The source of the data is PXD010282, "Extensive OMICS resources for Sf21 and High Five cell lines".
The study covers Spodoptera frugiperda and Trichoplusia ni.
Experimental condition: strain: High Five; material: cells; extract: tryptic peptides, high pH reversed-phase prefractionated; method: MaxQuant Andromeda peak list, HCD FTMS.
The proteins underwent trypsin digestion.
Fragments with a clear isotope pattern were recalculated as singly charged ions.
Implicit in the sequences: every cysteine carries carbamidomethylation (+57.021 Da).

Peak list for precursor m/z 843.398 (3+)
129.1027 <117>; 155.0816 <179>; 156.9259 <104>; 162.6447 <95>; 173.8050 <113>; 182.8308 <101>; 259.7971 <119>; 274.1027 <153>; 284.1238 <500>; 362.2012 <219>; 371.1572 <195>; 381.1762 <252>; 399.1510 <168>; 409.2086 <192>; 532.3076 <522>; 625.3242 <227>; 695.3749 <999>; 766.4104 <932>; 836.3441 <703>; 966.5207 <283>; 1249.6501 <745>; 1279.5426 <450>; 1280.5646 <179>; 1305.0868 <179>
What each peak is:
362.20  y3 +NTK
532.31  y5 +GI
695.37  y6 +Y
766.41  y7 +A
966.52  y9 +SL
1249.65  y12 +PGE
625.32  y12^2+
1279.54  b14
129.10  y1-H2O
155.08  internal PG
274.10  internal SGE
284.12  internal GEP
371.16  internal SGEP
381.18  internal PPGE
399.15  internal PGED
Best match: GLSGEPGEDGPPGEPGESLAYGINTK (0.60)
Precursor neutral mass: 2527.172 Da